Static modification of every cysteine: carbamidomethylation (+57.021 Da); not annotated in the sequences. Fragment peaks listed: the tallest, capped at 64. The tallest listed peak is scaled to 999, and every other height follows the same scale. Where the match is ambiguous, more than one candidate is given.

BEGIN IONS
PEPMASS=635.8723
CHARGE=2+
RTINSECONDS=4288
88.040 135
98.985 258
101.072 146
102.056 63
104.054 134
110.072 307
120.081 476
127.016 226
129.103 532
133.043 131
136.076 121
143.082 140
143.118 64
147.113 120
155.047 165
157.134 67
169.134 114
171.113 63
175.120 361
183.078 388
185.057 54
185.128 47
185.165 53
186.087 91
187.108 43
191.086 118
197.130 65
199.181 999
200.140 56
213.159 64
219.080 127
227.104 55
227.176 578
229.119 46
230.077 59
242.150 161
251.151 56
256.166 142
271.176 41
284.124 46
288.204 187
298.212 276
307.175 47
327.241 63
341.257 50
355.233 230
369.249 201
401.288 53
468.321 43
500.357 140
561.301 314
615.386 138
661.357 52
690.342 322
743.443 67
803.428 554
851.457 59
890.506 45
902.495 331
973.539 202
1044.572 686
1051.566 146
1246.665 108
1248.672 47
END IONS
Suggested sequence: LIAAVIEGSEIR
Match probability: 99%
Modifications: none; Calculated mass: 1269.7293 Da; Precursor error: +0.6 ppm; Cleavages seen: 8 of 11; Protein match: High-affinity zinc uptake system protein ZnuA (znuA, A1B9L0); Neutral mass: 1269.730 Da
Assigned peaks: imm E 102.06, internal-AA 143.08, internal-AV-CO 143.12, internal-IA-CO 157.13, internal-AV 171.11, y_1 175.12, internal-IA 185.13, internal-VI-CO 185.17, a_2 199.18, internal-VI 213.16, b_2 227.18, internal-AAV 242.15, internal-IAA 256.17, y_2-NH3 271.18, y_2 288.20, b_3 298.21, a_4 341.26, internal-IAAV 355.23, b_4 369.25, b_5 468.32, y_5 561.30, y_6 690.34, y_7 803.43, y_8 902.50, y_9 973.54, y_10 1044.57
Looks chimeric with: DNQTAKPVCFQDVILR [z=3] - b_2 230.08, y_3 401.29, y_4 500.36, y_5 615.39, y_6 743.44, y_7 890.51, y_10 1246.67

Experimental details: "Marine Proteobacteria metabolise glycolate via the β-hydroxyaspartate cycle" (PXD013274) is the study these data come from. This one is from Paracoccus denitrificans PD1222. Mid-exponential cells in minimal medium with succinate or glycolate; SDS lysis with heat and sonication, TCEP reduction, iodoacetamide alkylation, SP3 cleanup, trypsin digestion, C18 desalting; LC-MS/MS on Q Exactive. Recorded for this sample: strain: PD1222; material: cells; time: mid-exponential phase; extract: SDS lysate, tryptic peptides (SP3). The digestion used trypsin. Data acquired on Q Exactive.